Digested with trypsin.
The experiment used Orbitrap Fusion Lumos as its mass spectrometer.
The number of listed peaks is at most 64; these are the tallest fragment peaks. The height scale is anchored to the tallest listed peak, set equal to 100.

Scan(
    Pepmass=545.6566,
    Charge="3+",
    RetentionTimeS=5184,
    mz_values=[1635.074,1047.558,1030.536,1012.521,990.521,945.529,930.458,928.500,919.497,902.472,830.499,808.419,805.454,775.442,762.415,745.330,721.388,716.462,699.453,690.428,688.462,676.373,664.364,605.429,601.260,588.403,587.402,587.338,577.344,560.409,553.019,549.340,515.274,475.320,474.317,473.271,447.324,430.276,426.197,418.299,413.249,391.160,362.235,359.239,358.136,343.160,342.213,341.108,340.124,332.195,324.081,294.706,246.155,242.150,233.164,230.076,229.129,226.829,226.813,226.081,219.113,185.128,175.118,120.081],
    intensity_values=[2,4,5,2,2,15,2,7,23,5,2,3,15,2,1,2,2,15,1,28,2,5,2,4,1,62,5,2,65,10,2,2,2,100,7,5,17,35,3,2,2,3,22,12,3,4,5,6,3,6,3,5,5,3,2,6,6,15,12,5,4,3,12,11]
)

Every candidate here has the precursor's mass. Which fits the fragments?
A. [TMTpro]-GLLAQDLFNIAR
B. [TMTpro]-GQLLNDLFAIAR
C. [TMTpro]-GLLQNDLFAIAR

Final answer: C, [TMTpro]-GLLQNDLFAIAR. Matches (b and y ions) = 7 for A, 12 for B and 15 for C.

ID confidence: 99%
Marked peaks: immonium F 120.081; y1+ 175.118; int. AI 185.128; int. FA 219.113; y2-NH3+ 229.129; int. ND 230.076; int. LQ 242.150; y2+ 246.155; int. LFA 332.195; y3-NH3+ 342.213; int. NDL 343.160; int. QND 358.136; y3+ 359.239; b1+ 362.235; y4-NH3+ 413.249; y4+ 430.276; a2+ 447.324; b2+ 475.320; y9-H2O++ 515.274; a3+ 560.409; y5+ 577.344; b3+ 588.403; a4+ 688.462; y6+ 690.428; b4+ 716.462; y7+ 805.454; b5+ 830.499; y8-NH3+ 902.472; y8+ 919.497; b6-NH3+ 928.500; b6+ 945.529; y9-NH3+ 1030.536; y9+ 1047.558